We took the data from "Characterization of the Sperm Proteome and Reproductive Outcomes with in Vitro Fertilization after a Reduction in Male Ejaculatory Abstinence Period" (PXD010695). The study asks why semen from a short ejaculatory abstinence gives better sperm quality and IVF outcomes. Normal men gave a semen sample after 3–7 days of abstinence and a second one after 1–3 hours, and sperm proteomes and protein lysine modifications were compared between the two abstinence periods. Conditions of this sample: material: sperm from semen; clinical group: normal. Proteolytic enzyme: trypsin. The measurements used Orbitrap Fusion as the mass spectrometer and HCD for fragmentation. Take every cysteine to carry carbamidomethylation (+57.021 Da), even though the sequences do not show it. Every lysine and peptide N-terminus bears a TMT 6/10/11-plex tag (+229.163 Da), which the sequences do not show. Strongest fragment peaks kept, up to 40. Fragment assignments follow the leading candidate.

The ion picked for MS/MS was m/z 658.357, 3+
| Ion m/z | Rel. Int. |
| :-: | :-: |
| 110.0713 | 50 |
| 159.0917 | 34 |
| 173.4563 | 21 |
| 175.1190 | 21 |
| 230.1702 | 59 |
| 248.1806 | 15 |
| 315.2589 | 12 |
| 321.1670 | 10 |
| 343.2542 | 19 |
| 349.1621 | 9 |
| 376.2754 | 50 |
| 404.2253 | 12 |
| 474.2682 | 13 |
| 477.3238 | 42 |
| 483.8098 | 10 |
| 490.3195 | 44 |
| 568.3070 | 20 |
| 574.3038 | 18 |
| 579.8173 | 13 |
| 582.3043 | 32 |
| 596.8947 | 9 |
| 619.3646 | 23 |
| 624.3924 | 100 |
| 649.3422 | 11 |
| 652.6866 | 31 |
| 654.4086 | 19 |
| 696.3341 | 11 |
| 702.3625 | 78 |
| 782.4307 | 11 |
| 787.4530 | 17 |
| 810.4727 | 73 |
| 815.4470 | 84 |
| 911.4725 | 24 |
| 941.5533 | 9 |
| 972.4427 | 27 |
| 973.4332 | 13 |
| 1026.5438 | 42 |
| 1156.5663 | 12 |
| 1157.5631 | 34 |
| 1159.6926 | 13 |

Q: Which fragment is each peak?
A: [(624.3924, "y3"), (815.4470, "b5"), (702.3625, "b4"), (810.4727, "y4"), (230.1702, "tag ion"), (110.0713, "H immonium"), (376.2754, "y1"), (1026.5438, "b7"), (477.3238, "y2"), (159.0917, "W immonium"), (582.3043, "b8²⁺"), (652.6866, "parent-NH3³⁺"), (574.3038, "b3"), (787.4530, "a5"), (474.2682, "y5²⁺"), (579.8173, "y7²⁺"), (349.1621, "internal PNH")]

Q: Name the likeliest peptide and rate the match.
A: SQEQIPNHWFTK
ID confidence: very strong

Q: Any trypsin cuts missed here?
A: The peptide contains none.

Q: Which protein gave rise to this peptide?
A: Fibrous sheath-interacting protein 2 (FSIP2, Q5CZC0), residues 1027 to 1038.